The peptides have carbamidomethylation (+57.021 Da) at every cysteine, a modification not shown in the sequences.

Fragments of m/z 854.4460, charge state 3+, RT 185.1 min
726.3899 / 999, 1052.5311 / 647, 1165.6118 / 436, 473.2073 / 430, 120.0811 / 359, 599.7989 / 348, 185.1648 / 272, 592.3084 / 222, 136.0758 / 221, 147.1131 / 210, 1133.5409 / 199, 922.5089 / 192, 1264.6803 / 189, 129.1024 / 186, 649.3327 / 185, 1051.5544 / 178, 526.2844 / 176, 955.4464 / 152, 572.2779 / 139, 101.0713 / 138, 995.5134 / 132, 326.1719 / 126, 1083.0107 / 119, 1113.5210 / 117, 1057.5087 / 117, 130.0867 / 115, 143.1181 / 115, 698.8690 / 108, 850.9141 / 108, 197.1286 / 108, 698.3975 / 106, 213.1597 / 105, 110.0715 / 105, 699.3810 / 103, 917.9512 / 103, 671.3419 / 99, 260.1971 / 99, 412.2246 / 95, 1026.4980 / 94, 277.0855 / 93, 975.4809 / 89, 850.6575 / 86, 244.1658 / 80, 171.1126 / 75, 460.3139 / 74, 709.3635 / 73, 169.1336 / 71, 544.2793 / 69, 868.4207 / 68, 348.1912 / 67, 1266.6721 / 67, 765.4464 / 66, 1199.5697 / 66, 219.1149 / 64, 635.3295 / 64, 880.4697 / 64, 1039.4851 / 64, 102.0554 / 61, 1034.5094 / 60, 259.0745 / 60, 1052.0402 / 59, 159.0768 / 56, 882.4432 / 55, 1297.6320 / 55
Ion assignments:
y1 +K 147.1131
y2 +L 260.1971
y4 +TV 460.3139
y7 +SAF 765.4464
y9 +DD 995.5134
y10 +G 1052.5311
y11 +I 1165.6118
y12 +V 1264.6803
b7 726.3899
b8 2+ +P 412.2246
b9 +V 922.5089
b10 +E 1051.5544
b10 2+ 526.2844
b11 2+ +M(ox) 599.7989
b12 2+ +V 649.3327
b13 2+ +V 698.8690
y1-H2O 129.1024
y1-NH3 130.0867
b7-NH3 709.3635
a1 101.0713
a7 698.3975
int GI-CO 143.1181
int SA 159.0768
int PV-CO 169.1336
int GI 171.1126
int VI-CO 185.1648
int PV 197.1286
int VI 213.1597
int AF 219.1149
int EM(ox)-H2O 259.0745
int EM(ox) 277.0855
int PVE 326.1719
int FTV 348.1912
int PVEM(ox) 473.2073
int PVEM(ox)V 572.2779
int PVEM(ox)VV 671.3419
immonium E 102.0554
immonium F 120.0811
Candidate sequences:
1. QARAEGIPVEM(ox)VVIGDDSAFTVLK | near certain, 99%
Mods: oxidation on M11
Molecular formula: C112H185N29O37S
Precursor error: -1.8 ppm
Protein match: Triokinase/FMN cyclase (TKFC, Q3LXA3)
Residues: 124-147
Species: Homo sapiens
Neutral mass: 2560.316 Da
Order taken from the database: Q1-I7, S18-F20, T21-V22

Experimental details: The biological material was derived from Homo sapiens. Recorded for this sample: method: Q Exactive, LC-MS/MS. Fragmented by HCD.